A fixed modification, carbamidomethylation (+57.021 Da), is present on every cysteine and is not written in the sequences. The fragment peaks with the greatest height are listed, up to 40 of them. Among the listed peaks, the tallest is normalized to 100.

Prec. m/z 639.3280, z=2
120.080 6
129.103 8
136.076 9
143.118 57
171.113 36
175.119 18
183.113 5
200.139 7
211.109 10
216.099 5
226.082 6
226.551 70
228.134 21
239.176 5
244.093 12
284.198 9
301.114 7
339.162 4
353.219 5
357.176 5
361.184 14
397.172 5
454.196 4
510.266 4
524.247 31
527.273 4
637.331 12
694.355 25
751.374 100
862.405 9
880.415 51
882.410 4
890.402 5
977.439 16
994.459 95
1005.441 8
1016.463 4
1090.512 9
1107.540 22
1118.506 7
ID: GLLNEGGLYGER - high, 99%
Elemental formula: C55H88N16O19
Error: +0.2 ppm
Matched intensity: 79%
Backbone bonds with an ion: 9 of 11
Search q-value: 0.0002
Labelled peaks: 136.076 imm Y, 143.118 a2, 171.113 b2, 175.119 y1, 200.139 int. LN-CO, 216.099 int. NE-CO, 226.082 int. NE-H2O, 228.134 int. LN, 244.093 int. NE, 284.198 b3, 301.114 int. NEG, 339.162 y6-NH3^2, 357.176 int. LNE, 361.184 y3, 524.247 y4, 637.331 y5, 694.355 y6, 751.374 y7, 862.405 y8-H2O, 880.415 y8, 977.439 y9-NH3, 994.459 y9, 1090.512 y10-NH3, 1107.540 y10

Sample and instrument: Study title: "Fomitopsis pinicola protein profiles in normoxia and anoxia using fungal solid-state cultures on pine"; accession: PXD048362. This sample is of Fomitopsis pinicola origin. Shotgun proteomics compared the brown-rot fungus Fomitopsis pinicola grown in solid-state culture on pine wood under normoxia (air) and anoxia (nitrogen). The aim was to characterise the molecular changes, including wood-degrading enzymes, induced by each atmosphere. Enzymatic digestion was performed using trypsin. The mass spectrometer used for acquisition was Orbitrap Exploris 480.